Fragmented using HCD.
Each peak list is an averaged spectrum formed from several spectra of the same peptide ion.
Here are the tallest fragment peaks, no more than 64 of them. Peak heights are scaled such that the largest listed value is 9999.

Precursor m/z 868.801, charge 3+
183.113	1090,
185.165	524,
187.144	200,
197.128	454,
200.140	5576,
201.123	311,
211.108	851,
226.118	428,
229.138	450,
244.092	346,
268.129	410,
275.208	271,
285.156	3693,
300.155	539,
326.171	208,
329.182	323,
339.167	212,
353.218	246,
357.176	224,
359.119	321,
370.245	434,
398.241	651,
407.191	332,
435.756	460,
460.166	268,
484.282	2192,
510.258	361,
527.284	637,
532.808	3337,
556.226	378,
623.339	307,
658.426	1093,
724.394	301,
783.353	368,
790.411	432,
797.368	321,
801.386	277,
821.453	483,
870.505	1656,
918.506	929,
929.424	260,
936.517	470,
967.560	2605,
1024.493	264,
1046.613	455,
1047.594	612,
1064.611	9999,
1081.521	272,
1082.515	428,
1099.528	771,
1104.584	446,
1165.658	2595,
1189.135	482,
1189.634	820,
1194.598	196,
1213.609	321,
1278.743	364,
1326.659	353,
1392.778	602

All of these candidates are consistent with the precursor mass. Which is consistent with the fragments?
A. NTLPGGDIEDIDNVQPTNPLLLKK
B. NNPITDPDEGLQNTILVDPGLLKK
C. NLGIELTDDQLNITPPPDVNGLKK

Answer C: NLGIELTDDQLNITPPPDVNGLKK.

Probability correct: 0.99
Fragment ions: y2 (275.208), y6 (658.426), y8 (870.505), y8(2+) (435.756), y9 (967.560), y9(2+) (484.282), y10 (1064.611), y10(2+) (532.808), y11 (1165.658), y12 (1278.743), y13 (1392.778), y22(2+) (1189.135), b3 (285.156), b4 (398.241), b5 (527.284), b10 (1099.528), b12 (1326.659), y10-17 (1047.594), b2-17 (211.108), b3-17 (268.129), b5-17 (510.258), b6-17 (623.339), b7-17 (724.394), b10-18 (1081.521), b11-18 (1194.598), a2 (200.140), a4 (370.245), DQ internal (244.092), GIE internal (300.155), NIT internal (329.182), DQL internal (357.176), DDQ internal (359.119), PPPD internal (407.191), TDDQ internal (460.166), y22(2+) 13C (1189.634)